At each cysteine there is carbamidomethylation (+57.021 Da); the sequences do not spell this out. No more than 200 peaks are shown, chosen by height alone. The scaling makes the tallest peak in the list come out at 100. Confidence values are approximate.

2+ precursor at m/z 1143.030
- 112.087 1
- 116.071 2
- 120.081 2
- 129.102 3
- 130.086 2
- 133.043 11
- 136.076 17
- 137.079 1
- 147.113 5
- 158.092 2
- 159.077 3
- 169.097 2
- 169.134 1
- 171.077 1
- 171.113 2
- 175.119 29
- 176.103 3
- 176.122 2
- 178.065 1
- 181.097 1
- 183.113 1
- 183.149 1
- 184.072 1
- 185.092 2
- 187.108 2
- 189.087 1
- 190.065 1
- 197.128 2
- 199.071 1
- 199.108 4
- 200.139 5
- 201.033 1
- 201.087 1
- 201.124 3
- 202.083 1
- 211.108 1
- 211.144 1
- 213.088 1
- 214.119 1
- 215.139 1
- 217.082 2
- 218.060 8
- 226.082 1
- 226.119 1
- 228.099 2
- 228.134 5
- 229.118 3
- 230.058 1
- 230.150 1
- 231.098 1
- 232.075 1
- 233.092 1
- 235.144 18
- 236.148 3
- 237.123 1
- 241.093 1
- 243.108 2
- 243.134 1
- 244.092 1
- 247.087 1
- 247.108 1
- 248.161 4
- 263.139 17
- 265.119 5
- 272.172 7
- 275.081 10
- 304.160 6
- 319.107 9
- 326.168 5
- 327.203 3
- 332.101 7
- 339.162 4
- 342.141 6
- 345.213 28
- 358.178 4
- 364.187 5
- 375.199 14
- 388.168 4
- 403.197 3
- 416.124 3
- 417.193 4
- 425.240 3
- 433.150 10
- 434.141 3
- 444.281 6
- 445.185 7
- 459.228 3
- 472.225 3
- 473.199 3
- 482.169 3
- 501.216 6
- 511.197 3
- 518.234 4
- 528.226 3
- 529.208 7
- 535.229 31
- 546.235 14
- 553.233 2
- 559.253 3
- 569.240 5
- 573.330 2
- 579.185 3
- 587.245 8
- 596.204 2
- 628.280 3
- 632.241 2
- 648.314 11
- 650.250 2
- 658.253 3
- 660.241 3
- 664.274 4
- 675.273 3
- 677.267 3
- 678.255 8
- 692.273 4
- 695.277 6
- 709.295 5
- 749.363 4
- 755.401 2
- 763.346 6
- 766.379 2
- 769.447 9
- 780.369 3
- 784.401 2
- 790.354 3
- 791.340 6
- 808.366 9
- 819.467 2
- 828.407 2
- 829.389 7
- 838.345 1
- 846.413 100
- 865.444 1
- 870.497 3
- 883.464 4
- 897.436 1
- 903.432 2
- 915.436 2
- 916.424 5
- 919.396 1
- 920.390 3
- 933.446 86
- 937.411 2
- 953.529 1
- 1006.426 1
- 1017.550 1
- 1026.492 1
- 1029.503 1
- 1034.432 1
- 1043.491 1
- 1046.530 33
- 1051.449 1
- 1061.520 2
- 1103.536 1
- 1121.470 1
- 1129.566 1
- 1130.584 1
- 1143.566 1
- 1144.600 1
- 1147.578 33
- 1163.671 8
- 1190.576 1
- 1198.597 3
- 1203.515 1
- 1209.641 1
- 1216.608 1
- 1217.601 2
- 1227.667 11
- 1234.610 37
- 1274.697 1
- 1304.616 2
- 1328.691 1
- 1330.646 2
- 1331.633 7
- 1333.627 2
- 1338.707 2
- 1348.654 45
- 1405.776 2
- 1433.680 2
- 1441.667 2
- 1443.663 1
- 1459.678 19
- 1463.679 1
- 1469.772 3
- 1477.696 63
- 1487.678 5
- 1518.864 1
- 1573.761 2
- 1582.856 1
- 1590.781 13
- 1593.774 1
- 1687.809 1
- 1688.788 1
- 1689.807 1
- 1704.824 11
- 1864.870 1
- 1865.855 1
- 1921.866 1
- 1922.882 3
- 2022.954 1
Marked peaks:
  175.119 y1
  304.160 y2
  375.199 y3
  535.229 y4
  648.314 y5
  749.363 y6
  846.413 y7
  933.446 y8
  1046.530 y9
  1147.578 y10
  1234.610 y11
  1348.654 y12
  1477.696 y13
  1590.781 y14
  1704.824 y15
  1921.866 y17
  263.139 b2
  364.187 b3
  695.277 b6
  808.366 b7
  937.411 b8
  1051.449 b9
  158.092 y1-NH3
  828.407 y7-H2O
  829.389 y7-NH3
  915.436 y8-H2O
  916.424 y8-NH3
  1029.503 y9-NH3
  1129.566 y10-H2O
  1216.608 y11-H2O
  1330.646 y12-H2O
  1331.633 y12-NH3
  1459.678 y13-H2O
  1573.761 y14-NH3
  1687.809 y15-NH3
  403.197 b4-H2O
  677.267 b6-H2O
  678.255 b6-NH3
  790.354 b7-H2O
  791.340 b7-NH3
  919.396 b8-H2O
  920.390 b8-NH3
  1034.432 b9-NH3
  235.144 a2
  780.369 a7
  159.077 int(TG)
  171.077 int(ST-H2O)
  171.113 int(PT-CO)
  181.097 int(PT-H2O)
  183.113 int(LS-H2O)
  184.072 int(NS-H2O)
  185.092 int(SP)
  189.087 int(ST)
  190.065 int(GC-CO)
  197.128 int(TL-H2O)
  199.108 int(PT)
  200.139 int(NI-CO)
  201.087 int(AE)
  201.124 int(LS)
  202.083 int(NS)
  215.139 int(TL)
  218.060 int(GC)
  226.082 int(EN-H2O)
  228.134 int(NI)
  232.075 int(CA)
  237.123 int(YT-CO)
  243.134 int(IE)
  244.092 int(EN)
  247.087 int(CN-CO)
  247.108 int(YT-H2O)
  265.119 int(YT)
  275.081 int(CN)
  319.107 int(TGC)
  332.101 int(GCN)
  388.168 int(CNI)
  433.150 int(TGCN)
  445.185 int(GCNI)
  472.225 int(PTLC)
  482.169 int(YTGC)
  112.087 R-NH3 immonium
  133.043 C(cam) immonium
  136.076 Y immonium
  137.079 Y immonium isotope
  176.122 y1 isotope
  236.148 a2 isotope
Best candidate: VYTGCNIENSTLSPTLCAER 99%
Calculated mass: 2284.0464 Da; Backbone bonds with an ion: 17 of 19; Observed mass: 2284.045 Da; Order not fixed by the main ion series: V1-Y2, G4-C5

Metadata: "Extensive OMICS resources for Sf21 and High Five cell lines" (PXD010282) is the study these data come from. Species in the dataset: Spodoptera frugiperda and Trichoplusia ni. Experimental condition: strain: Sf21; material: cells; extract: tryptic peptides, high pH reversed-phase prefractionated; method: MaxQuant Andromeda peak list, HCD FTMS. Digestion enzyme: trypsin. Charge deconvolution was applied to those fragments whose charge was readable.